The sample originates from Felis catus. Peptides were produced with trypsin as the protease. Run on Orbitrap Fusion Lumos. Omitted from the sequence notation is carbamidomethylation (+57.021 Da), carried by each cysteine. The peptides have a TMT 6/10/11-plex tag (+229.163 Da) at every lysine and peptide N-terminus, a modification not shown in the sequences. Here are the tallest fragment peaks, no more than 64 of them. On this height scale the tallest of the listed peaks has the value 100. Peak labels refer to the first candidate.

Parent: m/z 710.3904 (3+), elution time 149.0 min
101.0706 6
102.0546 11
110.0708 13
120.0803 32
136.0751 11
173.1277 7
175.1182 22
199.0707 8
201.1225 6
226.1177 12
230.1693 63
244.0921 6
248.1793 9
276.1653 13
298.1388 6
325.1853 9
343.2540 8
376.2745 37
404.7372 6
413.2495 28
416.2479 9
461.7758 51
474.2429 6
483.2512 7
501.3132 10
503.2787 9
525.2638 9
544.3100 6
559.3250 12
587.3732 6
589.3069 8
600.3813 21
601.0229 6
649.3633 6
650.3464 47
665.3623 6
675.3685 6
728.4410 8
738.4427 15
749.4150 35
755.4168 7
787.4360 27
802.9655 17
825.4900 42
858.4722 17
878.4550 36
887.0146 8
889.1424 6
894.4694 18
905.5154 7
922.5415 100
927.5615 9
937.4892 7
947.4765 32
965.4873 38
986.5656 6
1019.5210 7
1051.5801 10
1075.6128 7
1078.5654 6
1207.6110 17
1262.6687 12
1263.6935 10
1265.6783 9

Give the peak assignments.
175.1182: y1, 501.3132: y4, 600.3813: y5, 728.4410: y6, 825.4900: y7, 413.2495: y7²⁺, 922.5415: y8, 461.7758: y8²⁺, 1051.5801: y9, 416.2479: b1, 503.2787: b2, 650.3464: b3, 749.4150: b4, 878.4550: b5, 965.4873: b6, 1078.5654: b7, 1207.6110: b8, 404.7372: y7-NH3²⁺, 905.5154: y8-NH3, 947.4765: b6-H2O, 937.4892: a6, 173.1277: internal SL-CO, 201.1225: internal SL, 226.1177: internal PQ, 325.1853: internal PQV, 649.3633: internal PPQVVQ, 101.0706: Imm-Q, 102.0546: Imm-E, 120.0803: Imm-F, 230.1693: cleaved tag

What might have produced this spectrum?
WSFVESLEPPQVVQVR
P(correct): 99%

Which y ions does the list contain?
y1, y4, y5, y6, y7, y8 and y9.